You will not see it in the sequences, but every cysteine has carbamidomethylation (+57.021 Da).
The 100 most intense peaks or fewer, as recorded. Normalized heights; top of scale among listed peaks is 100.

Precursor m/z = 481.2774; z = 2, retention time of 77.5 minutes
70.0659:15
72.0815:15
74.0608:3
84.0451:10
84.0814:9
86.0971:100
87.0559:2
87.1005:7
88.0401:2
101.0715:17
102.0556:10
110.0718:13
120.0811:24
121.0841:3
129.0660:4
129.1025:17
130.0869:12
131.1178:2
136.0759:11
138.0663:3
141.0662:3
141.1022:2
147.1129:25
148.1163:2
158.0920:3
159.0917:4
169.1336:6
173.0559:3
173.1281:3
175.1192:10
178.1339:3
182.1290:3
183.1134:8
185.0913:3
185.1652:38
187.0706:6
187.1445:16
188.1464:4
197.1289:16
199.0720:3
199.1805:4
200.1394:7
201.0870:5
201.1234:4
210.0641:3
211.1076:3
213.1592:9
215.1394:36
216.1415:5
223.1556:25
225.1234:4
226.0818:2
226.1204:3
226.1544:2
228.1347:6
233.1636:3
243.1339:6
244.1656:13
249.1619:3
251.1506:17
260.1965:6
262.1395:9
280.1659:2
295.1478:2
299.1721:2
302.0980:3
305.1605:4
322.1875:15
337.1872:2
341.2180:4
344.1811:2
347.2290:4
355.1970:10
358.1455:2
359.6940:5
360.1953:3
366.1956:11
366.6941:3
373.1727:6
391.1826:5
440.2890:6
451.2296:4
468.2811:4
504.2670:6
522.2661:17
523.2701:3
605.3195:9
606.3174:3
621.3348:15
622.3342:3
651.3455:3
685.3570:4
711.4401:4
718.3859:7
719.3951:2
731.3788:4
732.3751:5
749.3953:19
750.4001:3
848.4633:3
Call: LVQVAEFR
Probability correct: 99%
Mods: none | Intensity explained: 44% | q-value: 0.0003 | Source protein: MPN domain-containing protein (CELE_F25H2.4, Q93568) | Protein positions: 188-195 | Neutral mass: 960.540 Da | Order not shown by the fragments: none
Fragment ions: 72.08 imm V, 84.05 imm E-H2O, 86.10 imm L/I, 87.10 imm L/I 13C, 101.07 imm Q, 102.06 imm E, 120.08 imm F, 121.08 imm F 13C, 158.09 y(1)-NH3, 175.12 y(1), 185.17 a(2), 213.16 b(2), 299.17 int(QVA), 305.16 y(2)-NH3, 322.19 y(2), 341.22 b(3), 366.20 y(6)-H2O²⁺, 366.69 y(6)-H2O²⁺ 13C, 440.29 b(4), 451.23 y(3), 522.27 y(4), 523.27 y(4) 13C, 621.33 y(5), 622.33 y(5) 13C, 731.38 y(6)-H2O, 732.38 y(6)-NH3, 749.40 y(6), 750.40 y(6) 13C, 848.46 y(7)

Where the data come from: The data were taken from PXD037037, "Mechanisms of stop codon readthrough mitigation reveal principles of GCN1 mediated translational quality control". The study covers Caenorhabditis elegans and Homo sapiens. The digestion used trypsin. Instrument: Q Exactive HF (fragmentation by HCD).